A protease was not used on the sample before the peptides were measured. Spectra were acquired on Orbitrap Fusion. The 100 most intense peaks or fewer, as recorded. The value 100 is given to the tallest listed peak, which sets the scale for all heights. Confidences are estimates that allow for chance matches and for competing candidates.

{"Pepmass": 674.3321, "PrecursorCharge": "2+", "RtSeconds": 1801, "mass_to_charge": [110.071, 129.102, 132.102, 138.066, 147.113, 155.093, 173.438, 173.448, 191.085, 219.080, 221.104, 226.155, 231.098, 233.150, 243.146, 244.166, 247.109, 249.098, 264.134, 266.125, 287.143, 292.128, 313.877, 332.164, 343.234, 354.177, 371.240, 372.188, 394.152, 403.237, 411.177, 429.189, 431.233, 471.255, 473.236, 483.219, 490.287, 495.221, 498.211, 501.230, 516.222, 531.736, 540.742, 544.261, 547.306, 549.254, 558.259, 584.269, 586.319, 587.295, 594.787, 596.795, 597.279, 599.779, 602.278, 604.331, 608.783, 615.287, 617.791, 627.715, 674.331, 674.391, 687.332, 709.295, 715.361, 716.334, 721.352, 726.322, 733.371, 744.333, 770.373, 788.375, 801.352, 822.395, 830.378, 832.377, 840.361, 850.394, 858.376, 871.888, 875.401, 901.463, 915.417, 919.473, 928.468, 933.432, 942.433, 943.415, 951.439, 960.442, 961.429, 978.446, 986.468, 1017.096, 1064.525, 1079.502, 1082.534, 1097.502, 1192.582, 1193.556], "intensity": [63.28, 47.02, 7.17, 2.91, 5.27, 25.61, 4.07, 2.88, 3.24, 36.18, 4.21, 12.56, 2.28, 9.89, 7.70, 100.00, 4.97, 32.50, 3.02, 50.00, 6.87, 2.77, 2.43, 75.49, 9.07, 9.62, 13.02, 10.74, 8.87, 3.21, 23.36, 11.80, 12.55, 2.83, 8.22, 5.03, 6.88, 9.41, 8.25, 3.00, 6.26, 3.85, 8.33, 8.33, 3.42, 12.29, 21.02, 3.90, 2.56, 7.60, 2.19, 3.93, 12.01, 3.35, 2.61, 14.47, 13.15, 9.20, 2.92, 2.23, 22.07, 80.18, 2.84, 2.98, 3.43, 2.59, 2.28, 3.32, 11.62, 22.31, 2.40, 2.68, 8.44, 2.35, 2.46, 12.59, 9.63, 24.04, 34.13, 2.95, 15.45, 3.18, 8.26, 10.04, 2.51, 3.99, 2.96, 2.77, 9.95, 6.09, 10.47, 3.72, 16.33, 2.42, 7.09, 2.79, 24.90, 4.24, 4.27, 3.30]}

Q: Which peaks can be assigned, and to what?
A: imm H (110.071), y1 (132.102), internal-ET (231.098), y2 (233.150), internal-GGK (243.146), b2-NH3 (249.098), internal-QY-CO (264.134), b2 (266.125), internal-QY (292.128), internal-EGGK (372.188), b3-H2O (411.177), b3 (429.189), y4 (490.287), b4-H2O (498.211), b4 (516.222), y5 (547.306), b10-H2O(2+) (549.254), b10(2+) (558.259), y6-H2O (586.319), a5 (587.295), y11-H2O(2+) (596.795), b5-H2O (597.279), b11-H2O(2+) (599.779), y6 (604.331), b11(2+) (608.783), b5 (615.287), parent(2+) (674.331), y7-H2O (715.361), a6 (716.334), b6-H2O (726.322), y7 (733.371), b6 (744.333), b7 (801.352), a8 (830.378), b8-H2O (840.361), b8 (858.376), y9-H2O (901.463), y9 (919.473), b9 (986.468), y10-H2O (1064.525), y10 (1082.534), b10-H2O (1097.502), y11-H2O (1192.582), y11-NH3 (1193.556)

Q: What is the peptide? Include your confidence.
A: HQYSVEGGKETL
Certainty: firm
Could also be: none

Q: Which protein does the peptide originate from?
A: Protein S100-A14 (S100A14, Q9HCY8), residues 30 to 41.

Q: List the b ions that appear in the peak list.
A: b2, b3, b4, b5, b6, b7, b8, b9, b10 and b11.